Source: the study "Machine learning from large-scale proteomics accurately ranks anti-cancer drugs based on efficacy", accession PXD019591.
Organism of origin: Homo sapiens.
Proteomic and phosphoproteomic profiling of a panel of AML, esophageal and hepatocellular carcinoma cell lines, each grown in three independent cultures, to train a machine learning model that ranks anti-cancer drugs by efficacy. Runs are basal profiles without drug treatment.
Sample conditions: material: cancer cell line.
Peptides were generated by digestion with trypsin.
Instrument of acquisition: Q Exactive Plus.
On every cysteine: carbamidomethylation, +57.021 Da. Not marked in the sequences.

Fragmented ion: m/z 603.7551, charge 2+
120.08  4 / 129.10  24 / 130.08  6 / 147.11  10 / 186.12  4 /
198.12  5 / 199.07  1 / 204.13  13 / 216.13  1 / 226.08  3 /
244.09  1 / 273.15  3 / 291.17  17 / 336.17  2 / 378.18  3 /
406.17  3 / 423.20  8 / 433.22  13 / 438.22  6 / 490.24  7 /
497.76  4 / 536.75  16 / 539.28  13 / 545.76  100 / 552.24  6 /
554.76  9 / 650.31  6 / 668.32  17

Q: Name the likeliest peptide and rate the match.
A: ENS(+79.97)KETFSGK (confident, 99%)

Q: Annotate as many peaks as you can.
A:
129.10 y1-H2O
291.17 y3
668.32 y6
539.28 y5
433.22 y8-H3PO4++
204.13 y2
147.11 y1
554.76 p-H3PO4++
490.24 y9-H3PO4++
130.08 y1-NH3
650.31 y6-H2O
186.12 y2-H2O
120.08 immonium F
226.08 b2-H2O
273.15 y3-H2O
244.09 b2

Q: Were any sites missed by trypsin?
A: Yes, 1; the enzyme did not cut after K4.